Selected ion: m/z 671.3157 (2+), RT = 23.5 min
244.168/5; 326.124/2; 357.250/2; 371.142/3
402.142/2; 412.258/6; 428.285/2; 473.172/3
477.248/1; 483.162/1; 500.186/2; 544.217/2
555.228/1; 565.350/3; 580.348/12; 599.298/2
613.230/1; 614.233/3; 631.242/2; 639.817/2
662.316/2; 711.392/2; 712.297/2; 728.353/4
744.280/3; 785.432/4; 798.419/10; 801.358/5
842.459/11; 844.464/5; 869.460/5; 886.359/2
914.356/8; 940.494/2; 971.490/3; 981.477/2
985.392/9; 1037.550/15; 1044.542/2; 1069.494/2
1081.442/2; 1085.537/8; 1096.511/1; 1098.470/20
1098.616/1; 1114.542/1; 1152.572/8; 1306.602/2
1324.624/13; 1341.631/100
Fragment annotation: y2 +PK = 244.168; y3 +I = 357.250; y4 +A = 428.285; y5 +H = 565.350; y7 +GY = 785.432; y8 +G = 842.459; y9 +E = 971.490; y10 +N = 1085.537; b3 +C(+39.99)LN = 371.142; b4 +E = 500.186; b6 +GG = 614.233; b8 +YH = 914.356; b9 +A = 985.392; b10 +I = 1098.470; y6-17 = 711.392; y9-18(2+) = 477.248; b4-17 = 483.162; b10-17 = 1081.442; a8 = 886.359; prec-18(2+) = 662.316; prec = 1341.631
Best hit: C(+39.99)LNEGGYHAIPK
Certainty: 0.75
Alternative assignments: -

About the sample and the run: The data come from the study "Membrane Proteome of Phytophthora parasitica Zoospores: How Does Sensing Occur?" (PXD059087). The analysed material came from Phytophthora nicotianae. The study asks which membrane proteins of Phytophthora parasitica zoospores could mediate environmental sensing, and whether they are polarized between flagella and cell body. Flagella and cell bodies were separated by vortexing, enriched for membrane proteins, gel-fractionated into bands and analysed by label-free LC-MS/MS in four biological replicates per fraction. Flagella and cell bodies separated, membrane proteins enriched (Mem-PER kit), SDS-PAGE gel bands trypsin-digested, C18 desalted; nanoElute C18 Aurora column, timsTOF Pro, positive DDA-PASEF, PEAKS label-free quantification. Recorded for this sample: material: zoospore flagella membrane fraction; time: zoospore stage; medium: V8 liquid medium, then 2% water agar for 7 days, zoospores released in water; extract: membrane-enriched (Mem-PER), SDS-PAGE gel band in-gel tryptic digest. Proteolysis was carried out with trypsin. The instrument used was timsTOF Pro.